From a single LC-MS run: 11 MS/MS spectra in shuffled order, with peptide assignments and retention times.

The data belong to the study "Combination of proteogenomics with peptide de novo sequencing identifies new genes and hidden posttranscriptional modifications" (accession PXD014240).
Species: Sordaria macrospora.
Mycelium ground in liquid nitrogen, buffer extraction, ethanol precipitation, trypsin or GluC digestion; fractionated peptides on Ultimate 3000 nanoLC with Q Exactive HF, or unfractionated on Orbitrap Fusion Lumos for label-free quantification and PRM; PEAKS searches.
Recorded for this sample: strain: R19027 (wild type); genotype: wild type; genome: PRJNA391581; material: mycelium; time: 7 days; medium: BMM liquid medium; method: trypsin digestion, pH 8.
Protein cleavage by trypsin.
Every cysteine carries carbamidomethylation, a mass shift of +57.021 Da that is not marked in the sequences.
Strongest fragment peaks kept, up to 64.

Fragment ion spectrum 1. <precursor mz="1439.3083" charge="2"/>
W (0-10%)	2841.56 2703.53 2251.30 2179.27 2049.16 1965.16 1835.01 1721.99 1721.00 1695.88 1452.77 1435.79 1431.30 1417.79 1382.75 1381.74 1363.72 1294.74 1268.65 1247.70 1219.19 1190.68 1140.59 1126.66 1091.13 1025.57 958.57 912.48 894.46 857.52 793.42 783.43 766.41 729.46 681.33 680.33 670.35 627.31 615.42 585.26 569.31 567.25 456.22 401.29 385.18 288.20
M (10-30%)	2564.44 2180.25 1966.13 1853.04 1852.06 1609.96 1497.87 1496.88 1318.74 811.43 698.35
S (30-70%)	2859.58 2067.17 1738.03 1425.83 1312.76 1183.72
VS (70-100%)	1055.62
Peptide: IEAAGGQAITLDQLALEKPTGANTLLLR
Probability: 99%
Labelled peaks: 288.20 y2; 401.29 y3; 615.42 y5; 729.46 y6; 857.52 y8; 958.57 y9; 1055.62 y10; 1183.72 y11; 1312.76 y12; 1425.83 y13; 1496.88 y14; 1609.96 y15; 1738.03 y16; 1853.04 y17; 1966.13 y18; 2067.17 y19; 2180.25 y20; 2251.30 y21; 2564.44 y25; 1382.75 y27(2+); 627.31 b7; 698.35 b8; 811.43 b9; 912.48 b10; 1025.57 b11; 1140.59 b12; 1268.65 b13; 1381.74 b14; 1452.77 b15; 2703.53 b27; 1294.74 y12-H2O; 1721.00 y16-NH3; 2049.16 y19-H2O; 680.33 b8-H2O; 681.33 b8-NH3; 793.42 b9-H2O; 894.46 b10-H2O; 1363.72 b14-H2O; 670.35 a8; 783.43 a9; 1721.99 y16-NH3 M+1
Elution time: 78.3 minutes

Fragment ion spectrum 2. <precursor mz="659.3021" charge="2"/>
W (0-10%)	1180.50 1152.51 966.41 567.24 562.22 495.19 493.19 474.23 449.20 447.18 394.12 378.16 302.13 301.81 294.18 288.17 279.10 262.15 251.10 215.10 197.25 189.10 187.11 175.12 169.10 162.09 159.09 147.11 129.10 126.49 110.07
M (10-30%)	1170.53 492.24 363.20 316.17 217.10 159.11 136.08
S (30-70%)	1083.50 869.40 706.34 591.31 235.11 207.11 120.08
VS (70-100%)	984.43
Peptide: FSVDYDVETSR
Probability: 99%
Labelled peaks: 175.12 y1; 262.15 y2; 363.20 y3; 492.24 y4; 591.31 y5; 706.34 y6; 869.40 y7; 984.43 y8; 1083.50 y9; 1170.53 y10; 235.11 b2; 449.20 b4; 474.23 y4-H2O; 966.41 y8-H2O; 1152.51 y10-H2O; 217.10 b2-H2O; 316.17 b3-H2O; 207.11 a2; 159.11 internal SV-CO; 169.10 internal SV-H2O; 187.11 internal SV; 215.10 internal VD; 251.10 internal DY-CO; 279.10 internal DY; 302.13 internal SVD; 378.16 internal VDY; 394.12 internal DYD; 493.19 internal VDYD; 120.08 imm F; 136.08 imm Y
Elution time: 42.4 minutes

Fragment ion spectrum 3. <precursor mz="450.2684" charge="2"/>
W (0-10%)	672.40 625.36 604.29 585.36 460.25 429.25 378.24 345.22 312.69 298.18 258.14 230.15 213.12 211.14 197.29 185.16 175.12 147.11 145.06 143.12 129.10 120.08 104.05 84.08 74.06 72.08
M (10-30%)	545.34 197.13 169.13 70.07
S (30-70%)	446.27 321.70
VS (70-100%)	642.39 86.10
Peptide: SGLPVTGLR
Probability: 99%
Labelled peaks: 175.12 y1; 345.22 y3; 446.27 y4; 545.34 y5; 642.39 y6; 321.70 y6(2+); 378.24 y7(2+); 145.06 b2; 258.14 b3; 429.25 y4-NH3; 625.36 y6-NH3; 312.69 y6-H2O(2+); 230.15 a3; 169.13 internal PV-CO; 197.13 internal PV; 211.14 internal LP; 298.18 internal PVT; 70.07 imm P; 72.08 imm V; 74.06 imm T; 86.10 imm L/I
Elution time: 36.3 minutes

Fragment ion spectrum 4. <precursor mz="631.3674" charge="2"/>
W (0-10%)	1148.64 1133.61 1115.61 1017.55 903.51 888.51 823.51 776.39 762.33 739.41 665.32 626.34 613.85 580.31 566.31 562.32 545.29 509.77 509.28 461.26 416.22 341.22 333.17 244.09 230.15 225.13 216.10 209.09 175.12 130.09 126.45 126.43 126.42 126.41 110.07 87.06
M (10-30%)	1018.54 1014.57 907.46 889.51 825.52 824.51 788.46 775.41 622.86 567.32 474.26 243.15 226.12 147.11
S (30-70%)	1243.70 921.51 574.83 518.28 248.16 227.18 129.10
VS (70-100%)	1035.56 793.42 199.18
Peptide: LLNKYRPETK
Probability: 99%
Labelled peaks: 147.11 y1; 248.16 y2; 474.26 y4; 793.42 y6; 921.51 y7; 461.26 y7(2+); 1035.56 y8; 518.28 y8(2+); 1148.64 y9; 574.83 y9(2+); 227.18 b2; 341.22 b3; 1014.57 b8; 129.10 y1-H2O; 130.09 y1-NH3; 230.15 y2-H2O; 775.41 y6-H2O; 903.51 y7-H2O; 1017.55 y8-H2O; 1018.54 y8-NH3; 509.28 y8-H2O(2+); 509.77 y8-NH3(2+); 566.31 y9-NH3(2+); 199.18 a2; 622.86 parent-NH3(2+); 243.15 internal NK; 87.06 imm N
Elution time: 6.8 minutes

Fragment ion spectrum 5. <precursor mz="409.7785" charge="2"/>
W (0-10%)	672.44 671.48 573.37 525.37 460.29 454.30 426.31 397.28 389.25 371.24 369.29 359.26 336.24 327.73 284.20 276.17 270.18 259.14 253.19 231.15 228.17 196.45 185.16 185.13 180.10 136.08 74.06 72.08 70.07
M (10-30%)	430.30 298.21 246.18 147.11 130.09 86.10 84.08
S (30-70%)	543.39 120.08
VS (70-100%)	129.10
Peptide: FKLALVK
Probability: 99%
Labelled peaks: 147.11 y1; 246.18 y2; 359.26 y3; 430.30 y4; 543.39 y5; 671.48 y6; 336.24 y6(2+); 276.17 b2; 389.25 b3; 460.29 b4; 573.37 b5; 672.44 b6; 129.10 y1-H2O; 130.09 y1-NH3; 228.17 y2-H2O; 327.73 y6-NH3(2+); 259.14 b2-NH3; 371.24 b3-H2O; 185.13 internal LA; 284.20 internal ALV; 298.21 internal LAL; 397.28 internal LALV; 426.31 internal KLAL; 72.08 imm V; 84.08 imm K-NH3; 86.10 imm L/I; 120.08 imm F
Elution time: 33.1 minutes

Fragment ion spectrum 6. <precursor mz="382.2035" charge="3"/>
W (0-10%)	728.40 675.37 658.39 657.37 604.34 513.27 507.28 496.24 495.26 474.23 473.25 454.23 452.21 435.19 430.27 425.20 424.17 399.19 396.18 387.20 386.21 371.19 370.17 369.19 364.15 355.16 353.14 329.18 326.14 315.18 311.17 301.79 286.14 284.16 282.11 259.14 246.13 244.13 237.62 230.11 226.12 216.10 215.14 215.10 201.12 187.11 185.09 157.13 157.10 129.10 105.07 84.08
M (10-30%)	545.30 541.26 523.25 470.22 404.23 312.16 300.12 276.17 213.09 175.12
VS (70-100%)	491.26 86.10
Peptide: SPDVAAISQTR
Probability: 99%
Labelled peaks: 175.12 y1; 276.17 y2; 404.23 y3; 491.26 y4; 246.13 y4(2+); 604.34 y5; 675.37 y6; 185.09 b2; 300.12 b3; 399.19 b4; 470.22 b5; 541.26 b6; 259.14 y2-NH3; 386.21 y3-H2O; 387.20 y3-NH3; 473.25 y4-H2O; 474.23 y4-NH3; 237.62 y4-NH3(2+); 657.37 y6-H2O; 728.40 y7-H2O; 282.11 b3-H2O; 452.21 b5-H2O; 523.25 b6-H2O; 157.10 a2; 371.19 a4; 513.27 a6; 187.11 internal DV-CO; 201.12 internal IS; 213.09 internal PD; 215.10 internal DV; 216.10 internal SQ; 230.11 internal QT; 286.14 internal DVA; 311.17 internal ISQ-H2O; 312.16 internal PDV; 329.18 internal ISQ; 454.23 internal PDVAA; 86.10 imm L/I
Elution time: 25.3 minutes

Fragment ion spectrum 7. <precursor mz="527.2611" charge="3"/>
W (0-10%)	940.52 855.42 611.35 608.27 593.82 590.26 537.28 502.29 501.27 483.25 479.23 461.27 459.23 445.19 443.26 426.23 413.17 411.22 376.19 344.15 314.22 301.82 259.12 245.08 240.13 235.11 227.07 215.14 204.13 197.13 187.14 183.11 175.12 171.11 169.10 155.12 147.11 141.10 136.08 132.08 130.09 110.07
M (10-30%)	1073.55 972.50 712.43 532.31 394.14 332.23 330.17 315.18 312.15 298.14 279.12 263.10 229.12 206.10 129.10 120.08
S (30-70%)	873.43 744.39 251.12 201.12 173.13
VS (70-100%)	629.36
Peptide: MFDITVEDPAEKGK
Probability: 99%
Labelled peaks: 147.11 y1; 204.13 y2; 332.23 y3; 461.27 y4; 532.31 y5; 629.36 y6; 315.18 y6(2+); 744.39 y7; 873.43 y8; 972.50 y9; 1073.55 y10; 537.28 y10(2+); 593.82 y11(2+); 279.12 b2; 394.14 b3; 608.27 b5; 129.10 y1-H2O; 130.09 y1-NH3; 314.22 y3-H2O; 443.26 y4-H2O; 611.35 y6-H2O; 855.42 y8-H2O; 590.26 b5-H2O; 251.12 a2; 141.10 internal PA-CO; 169.10 internal PA; 173.13 internal TV-CO; 183.11 internal TV-H2O; 187.14 internal IT-CO; 197.13 internal IT-H2O; 201.12 internal TV; 215.14 internal IT; 227.07 internal ED-H2O; 229.12 internal DI; 235.11 internal FD-CO; 245.08 internal ED; 263.10 internal FD; 298.14 internal PAE; 312.15 internal DIT-H2O; 330.17 internal DIT; 344.15 internal VED; 376.19 internal FDI; 413.17 internal EDPA; 426.23 internal PAEK; 445.19 internal TVED; 483.25 internal PAEKG; 120.08 imm F
Elution time: 45.5 minutes

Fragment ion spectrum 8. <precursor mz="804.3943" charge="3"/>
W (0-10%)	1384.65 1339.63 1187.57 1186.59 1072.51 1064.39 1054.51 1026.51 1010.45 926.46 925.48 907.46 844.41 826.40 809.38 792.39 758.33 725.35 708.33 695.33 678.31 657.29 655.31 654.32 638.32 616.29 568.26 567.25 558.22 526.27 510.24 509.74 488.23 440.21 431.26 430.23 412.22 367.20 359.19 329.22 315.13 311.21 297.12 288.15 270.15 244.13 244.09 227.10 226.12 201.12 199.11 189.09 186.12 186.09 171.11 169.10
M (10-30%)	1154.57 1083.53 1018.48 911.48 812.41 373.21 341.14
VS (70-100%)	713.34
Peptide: TSVAANGAATVEGQAGDVVPQDPEK
Probability: 99%
Labelled peaks: 373.21 y3; 488.23 y4; 616.29 y5; 713.34 y6; 812.41 y7; 911.48 y8; 1026.51 y9; 1083.53 y10; 1154.57 y11; 189.09 b2; 288.15 b3; 359.19 b4; 430.23 b5; 844.41 b10; 695.33 y6-H2O; 1018.48 y21-NH3(2+); 270.15 b3-H2O; 412.22 b5-H2O; 526.27 b6-H2O; 654.32 b8-H2O; 655.31 b8-NH3; 826.40 b10-H2O; 925.48 b11-H2O; 926.46 b11-NH3; 1054.51 b12-H2O; 171.11 internal VA; 186.09 internal AN; 199.11 internal PE-CO; 201.12 internal TV; 226.12 internal PQ; 227.10 internal PE; 244.09 internal QD; 244.13 internal AAT; 297.12 internal EGQ-H2O; 315.13 internal EGQ; 341.14 internal PQD; 440.21 internal VPQD
Elution time: 45.3 minutes

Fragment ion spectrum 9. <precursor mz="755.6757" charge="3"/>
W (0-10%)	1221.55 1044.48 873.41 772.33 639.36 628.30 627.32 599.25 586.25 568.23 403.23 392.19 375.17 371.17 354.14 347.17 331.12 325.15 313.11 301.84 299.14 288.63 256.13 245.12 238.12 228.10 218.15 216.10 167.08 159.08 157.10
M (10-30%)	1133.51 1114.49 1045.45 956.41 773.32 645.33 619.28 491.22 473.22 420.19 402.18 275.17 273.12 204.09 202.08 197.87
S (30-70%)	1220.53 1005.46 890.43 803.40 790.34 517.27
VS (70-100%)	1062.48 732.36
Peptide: SGGAFAQGNPSASAGDSASQNQGAK
Probability: 99%
Labelled peaks: 218.15 y2; 275.17 y3; 403.23 y4; 517.27 y5; 645.33 y6; 732.36 y7; 803.40 y8; 890.43 y9; 1005.46 y10; 1062.48 y11; 1133.51 y12; 1220.53 y13; 202.08 b3; 273.12 b4; 420.19 b5; 491.22 b6; 619.28 b7; 790.34 b9; 1045.45 b12; 628.30 y6-NH3; 873.41 y9-NH3; 1044.48 y11-H2O; 402.18 b5-H2O; 473.22 b6-H2O; 772.33 b9-H2O; 773.32 b9-NH3; 956.41 b11-H2O; 1114.49 b13-H2O; 245.12 a4; 392.19 a5; 159.08 internal SA; 216.10 internal SQ; 238.12 internal PSA-H2O; 256.13 internal PSA; 299.14 internal NPS; 331.12 internal SAGD; 347.17 internal FAQ; 371.17 internal QNQ
Elution time: 18.6 minutes

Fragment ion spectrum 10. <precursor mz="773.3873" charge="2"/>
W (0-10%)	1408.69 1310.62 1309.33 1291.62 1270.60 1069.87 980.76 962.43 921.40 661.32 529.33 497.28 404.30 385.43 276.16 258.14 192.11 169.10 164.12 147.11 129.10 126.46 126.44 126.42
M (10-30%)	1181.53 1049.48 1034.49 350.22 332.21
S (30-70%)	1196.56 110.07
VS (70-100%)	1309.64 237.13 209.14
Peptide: HVIFSSVDRGGDEK
Probability: 99%
Labelled peaks: 147.11 y1; 276.16 y2; 661.32 y6; 962.43 y9; 1049.48 y10; 1196.56 y11; 1309.64 y12; 1408.69 y13; 237.13 b2; 350.22 b3; 497.28 b4; 1270.60 b12; 129.10 y1-H2O; 258.14 y2-H2O; 1291.62 y12-H2O; 332.21 b3-H2O; 209.14 a2; 110.07 imm H
Elution time: 14.7 minutes

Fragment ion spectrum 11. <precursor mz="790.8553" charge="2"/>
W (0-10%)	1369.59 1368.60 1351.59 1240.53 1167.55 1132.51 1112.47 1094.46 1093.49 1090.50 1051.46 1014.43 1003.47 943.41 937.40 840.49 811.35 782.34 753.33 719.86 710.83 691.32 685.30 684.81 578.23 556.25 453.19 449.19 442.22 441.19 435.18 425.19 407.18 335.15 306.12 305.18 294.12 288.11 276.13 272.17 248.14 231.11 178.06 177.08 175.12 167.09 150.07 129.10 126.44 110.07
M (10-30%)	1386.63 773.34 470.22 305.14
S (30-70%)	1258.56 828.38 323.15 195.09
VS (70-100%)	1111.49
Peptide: GHQFPADHLENCR
Probability: 99%
Labelled peaks: 175.12 y1; 335.15 y2; 449.19 y3; 578.23 y4; 691.32 y5; 828.38 y6; 943.41 y7; 1014.43 y8; 1111.49 y9; 556.25 y9(2+); 1258.56 y10; 1386.63 y11; 195.09 b2; 323.15 b3; 470.22 b4; 753.33 b7; 1003.47 b9; 1132.51 b10; 811.35 y6-NH3; 1093.49 y9-H2O; 1094.46 y9-NH3; 1368.60 y11-H2O; 1369.59 y11-NH3; 684.81 y11-H2O(2+); 685.30 y11-NH3(2+); 177.08 b2-H2O; 305.14 b3-H2O; 306.12 b3-NH3; 453.19 b4-NH3; 167.09 a2; 442.22 a4; 782.34 parent-NH3(2+); 248.14 internal QF-CO; 276.13 internal QF; 110.07 imm H
Elution time: 12.8 minutes